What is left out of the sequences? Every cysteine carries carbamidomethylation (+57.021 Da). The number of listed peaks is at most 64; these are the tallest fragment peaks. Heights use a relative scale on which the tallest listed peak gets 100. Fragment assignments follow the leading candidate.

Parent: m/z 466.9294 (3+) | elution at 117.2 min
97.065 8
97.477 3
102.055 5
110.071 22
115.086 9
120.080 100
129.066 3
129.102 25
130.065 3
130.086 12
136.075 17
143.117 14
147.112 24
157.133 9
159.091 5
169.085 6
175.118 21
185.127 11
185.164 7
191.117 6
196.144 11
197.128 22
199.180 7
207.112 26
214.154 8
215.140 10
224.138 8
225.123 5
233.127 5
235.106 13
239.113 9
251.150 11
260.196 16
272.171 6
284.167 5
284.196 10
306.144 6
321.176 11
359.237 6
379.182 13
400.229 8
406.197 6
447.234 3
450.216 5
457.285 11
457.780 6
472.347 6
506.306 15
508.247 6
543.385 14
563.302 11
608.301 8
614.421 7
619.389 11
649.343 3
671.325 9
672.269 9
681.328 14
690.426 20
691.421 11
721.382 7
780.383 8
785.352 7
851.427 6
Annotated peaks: {"y1": 147.112, "y2": 260.196, "y4": 472.347, "y5": 543.385, "y6": 614.421, "b6": 672.269, "b7": 785.352, "y1-H2O": 129.102, "y1-NH3": 130.086, "a2": 235.106, "ALV internal": 284.196, "H immonium": 110.071, "F immonium": 120.080}
Ranked matches:
  FDTHGNLAALVLK (prob. 0.99)
Mods: none | Monoisotopic mass: 1397.7667 Da | Explained intensity: 36% | Bond coverage: 6 of 12 | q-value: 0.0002 | Precursor neutral mass: 1397.766 Da | Order taken from the database: F1-N6, L10-V11

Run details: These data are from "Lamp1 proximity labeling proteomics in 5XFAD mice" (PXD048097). This sample is of Mus musculus origin. Conditions of this sample: treatment: proximity labeling with Lamp1 bait. Digestion protease: trypsin. Spectra were recorded on Q Exactive using HCD fragmentation.